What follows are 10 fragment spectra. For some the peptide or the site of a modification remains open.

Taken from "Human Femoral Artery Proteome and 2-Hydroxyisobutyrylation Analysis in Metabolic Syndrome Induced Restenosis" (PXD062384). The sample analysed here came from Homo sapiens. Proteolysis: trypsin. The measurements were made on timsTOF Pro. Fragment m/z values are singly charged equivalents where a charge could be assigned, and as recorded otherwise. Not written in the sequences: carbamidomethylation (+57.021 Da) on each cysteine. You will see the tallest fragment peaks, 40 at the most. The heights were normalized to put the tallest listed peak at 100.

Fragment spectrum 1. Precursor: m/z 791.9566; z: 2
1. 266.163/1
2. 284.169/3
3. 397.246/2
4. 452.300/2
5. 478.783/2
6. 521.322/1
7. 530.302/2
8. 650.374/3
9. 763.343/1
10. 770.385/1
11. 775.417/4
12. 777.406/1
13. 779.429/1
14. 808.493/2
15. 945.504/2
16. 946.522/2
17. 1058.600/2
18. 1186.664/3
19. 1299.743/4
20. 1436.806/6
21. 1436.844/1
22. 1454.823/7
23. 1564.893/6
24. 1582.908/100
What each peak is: y2 +HK (284.169); y7 (808.493); b6 (775.417); b8 +LG (945.504); b9 +L (1058.600); b10 +Q (1186.664); b11 +I (1299.743); b11^2 (650.374); b12 +H (1436.806); y2-18 (266.163); parent (1582.908)
Potential peptides:
1. RVQLYDLGLQIHK (secure, 99%)
Formula: C72H119N21O19
Residues whose order the peaks leave open: R1-D6, L7-G8

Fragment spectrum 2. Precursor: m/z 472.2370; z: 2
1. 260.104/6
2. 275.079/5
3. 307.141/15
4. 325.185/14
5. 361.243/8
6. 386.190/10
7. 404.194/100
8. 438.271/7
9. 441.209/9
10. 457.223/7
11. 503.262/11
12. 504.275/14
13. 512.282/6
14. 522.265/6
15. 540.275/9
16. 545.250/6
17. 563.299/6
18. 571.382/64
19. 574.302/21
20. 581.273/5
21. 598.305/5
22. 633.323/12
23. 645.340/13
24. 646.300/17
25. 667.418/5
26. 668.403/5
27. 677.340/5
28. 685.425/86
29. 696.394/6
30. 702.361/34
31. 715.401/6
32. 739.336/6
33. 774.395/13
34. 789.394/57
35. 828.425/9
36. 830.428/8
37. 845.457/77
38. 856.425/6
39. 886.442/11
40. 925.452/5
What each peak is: y4 (503.262); y5 +A (574.302); y6 +A (645.340); y8 +GS (789.394); y9 +P (886.442); b6 (441.209); y8-18^2 (386.190)
Potential peptides:
1. GPGSAADGRR (uncertain, 60%)
2. something else (uncertain, 40%)

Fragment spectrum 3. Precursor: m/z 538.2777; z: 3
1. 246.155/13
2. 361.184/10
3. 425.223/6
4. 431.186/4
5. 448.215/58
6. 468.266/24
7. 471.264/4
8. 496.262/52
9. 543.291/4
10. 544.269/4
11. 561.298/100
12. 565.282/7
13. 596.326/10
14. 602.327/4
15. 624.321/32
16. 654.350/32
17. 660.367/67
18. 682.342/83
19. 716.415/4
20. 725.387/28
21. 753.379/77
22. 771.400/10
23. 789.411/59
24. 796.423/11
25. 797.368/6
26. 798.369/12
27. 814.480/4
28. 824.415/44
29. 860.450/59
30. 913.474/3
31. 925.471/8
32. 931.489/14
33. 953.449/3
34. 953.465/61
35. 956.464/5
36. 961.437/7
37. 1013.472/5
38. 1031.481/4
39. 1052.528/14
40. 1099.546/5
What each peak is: no ion series assigned
Potential peptides: unassigned

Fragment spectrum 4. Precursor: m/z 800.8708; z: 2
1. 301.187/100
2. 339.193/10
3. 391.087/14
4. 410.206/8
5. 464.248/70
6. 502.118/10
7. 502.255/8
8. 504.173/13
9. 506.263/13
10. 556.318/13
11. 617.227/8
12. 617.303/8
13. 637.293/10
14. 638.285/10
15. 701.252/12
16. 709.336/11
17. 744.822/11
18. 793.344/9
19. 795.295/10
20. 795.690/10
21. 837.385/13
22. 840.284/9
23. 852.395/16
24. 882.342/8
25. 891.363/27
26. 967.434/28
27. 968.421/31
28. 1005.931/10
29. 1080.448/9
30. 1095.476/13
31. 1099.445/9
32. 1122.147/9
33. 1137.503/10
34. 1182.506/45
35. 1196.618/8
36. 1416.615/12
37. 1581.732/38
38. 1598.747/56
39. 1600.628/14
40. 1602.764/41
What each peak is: no ion series assigned
Potential peptides: no peptide assigned

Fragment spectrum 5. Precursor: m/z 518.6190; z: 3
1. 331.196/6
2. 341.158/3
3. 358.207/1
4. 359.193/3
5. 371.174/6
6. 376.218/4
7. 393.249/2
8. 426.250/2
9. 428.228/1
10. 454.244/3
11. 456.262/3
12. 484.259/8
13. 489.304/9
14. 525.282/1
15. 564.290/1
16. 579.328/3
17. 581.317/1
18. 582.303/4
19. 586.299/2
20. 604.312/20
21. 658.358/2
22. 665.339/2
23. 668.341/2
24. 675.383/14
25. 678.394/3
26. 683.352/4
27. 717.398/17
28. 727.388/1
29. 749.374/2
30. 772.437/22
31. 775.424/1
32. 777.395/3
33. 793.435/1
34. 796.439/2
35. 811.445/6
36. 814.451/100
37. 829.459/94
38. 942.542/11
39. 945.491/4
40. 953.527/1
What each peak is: no ion series assigned
Potential peptides: none found

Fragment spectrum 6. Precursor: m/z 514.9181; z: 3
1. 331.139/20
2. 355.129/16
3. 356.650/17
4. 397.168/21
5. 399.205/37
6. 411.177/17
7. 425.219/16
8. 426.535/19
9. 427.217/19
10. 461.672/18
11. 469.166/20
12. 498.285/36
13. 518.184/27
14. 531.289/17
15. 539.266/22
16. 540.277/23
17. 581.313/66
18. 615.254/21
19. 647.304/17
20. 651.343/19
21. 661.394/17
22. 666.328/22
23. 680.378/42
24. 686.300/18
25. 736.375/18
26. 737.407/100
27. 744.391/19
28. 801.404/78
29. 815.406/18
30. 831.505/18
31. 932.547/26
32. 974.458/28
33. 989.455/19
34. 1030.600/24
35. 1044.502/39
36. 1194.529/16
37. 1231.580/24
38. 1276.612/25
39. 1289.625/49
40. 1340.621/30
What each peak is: no ion series assigned
Potential peptides: unidentified

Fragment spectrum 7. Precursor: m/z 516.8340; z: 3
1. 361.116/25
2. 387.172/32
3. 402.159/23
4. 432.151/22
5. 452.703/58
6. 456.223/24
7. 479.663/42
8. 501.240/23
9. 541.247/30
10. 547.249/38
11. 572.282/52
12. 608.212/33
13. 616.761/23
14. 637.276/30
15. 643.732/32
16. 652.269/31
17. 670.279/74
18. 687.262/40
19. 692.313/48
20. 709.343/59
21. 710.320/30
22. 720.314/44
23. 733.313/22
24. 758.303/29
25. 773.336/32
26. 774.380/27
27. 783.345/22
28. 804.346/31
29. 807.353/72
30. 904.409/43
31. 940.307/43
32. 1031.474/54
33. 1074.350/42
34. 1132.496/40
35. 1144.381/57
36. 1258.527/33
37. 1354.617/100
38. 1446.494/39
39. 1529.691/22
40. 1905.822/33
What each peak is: no ion series assigned
Potential peptides: no confident match

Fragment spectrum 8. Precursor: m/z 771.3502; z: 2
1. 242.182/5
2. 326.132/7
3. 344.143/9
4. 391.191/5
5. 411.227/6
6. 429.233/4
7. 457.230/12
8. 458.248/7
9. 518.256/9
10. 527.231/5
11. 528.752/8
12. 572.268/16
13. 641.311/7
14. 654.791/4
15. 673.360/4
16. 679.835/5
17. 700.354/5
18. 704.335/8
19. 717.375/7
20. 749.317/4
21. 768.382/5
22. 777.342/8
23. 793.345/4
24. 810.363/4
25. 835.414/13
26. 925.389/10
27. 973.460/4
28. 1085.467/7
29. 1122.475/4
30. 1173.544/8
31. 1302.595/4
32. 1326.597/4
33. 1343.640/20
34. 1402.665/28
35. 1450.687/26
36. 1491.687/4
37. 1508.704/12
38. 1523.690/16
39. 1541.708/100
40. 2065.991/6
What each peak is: no ion series assigned
Potential peptides: no confident match

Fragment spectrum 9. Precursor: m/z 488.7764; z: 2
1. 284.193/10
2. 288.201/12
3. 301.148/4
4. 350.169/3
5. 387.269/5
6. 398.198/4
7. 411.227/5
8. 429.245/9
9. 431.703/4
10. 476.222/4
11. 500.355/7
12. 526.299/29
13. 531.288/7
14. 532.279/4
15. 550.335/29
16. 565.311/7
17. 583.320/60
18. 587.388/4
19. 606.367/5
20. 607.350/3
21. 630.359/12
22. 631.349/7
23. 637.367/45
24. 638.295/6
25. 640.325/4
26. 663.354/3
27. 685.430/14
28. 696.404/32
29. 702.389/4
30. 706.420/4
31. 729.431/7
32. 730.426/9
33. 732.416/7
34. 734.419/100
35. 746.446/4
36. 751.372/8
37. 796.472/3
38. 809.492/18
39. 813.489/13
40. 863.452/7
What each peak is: y2 +IR (288.201); y3 +V (387.269); y4 +Y (550.335); y5 +S (637.367); y6 +P (734.419); y7 +E (863.452); SYV internal (350.169)
Potential peptides:
1. LEPSYVIR (uncertain, 60%)
2. LEPSYVLR (outside chance, 35%)
Mass alone cannot separate the I and L versions.

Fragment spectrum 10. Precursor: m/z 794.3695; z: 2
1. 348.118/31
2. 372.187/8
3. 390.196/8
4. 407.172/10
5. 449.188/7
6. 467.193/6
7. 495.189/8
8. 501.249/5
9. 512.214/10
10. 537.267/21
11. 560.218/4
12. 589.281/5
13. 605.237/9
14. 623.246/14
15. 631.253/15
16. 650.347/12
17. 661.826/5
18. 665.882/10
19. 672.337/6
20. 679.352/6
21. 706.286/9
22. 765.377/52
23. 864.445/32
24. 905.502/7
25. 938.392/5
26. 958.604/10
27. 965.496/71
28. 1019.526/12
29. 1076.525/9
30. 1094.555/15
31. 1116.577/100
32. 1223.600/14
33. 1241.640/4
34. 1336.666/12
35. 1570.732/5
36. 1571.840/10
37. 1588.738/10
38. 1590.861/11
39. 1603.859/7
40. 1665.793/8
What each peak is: no ion series assigned
Potential peptides: unassigned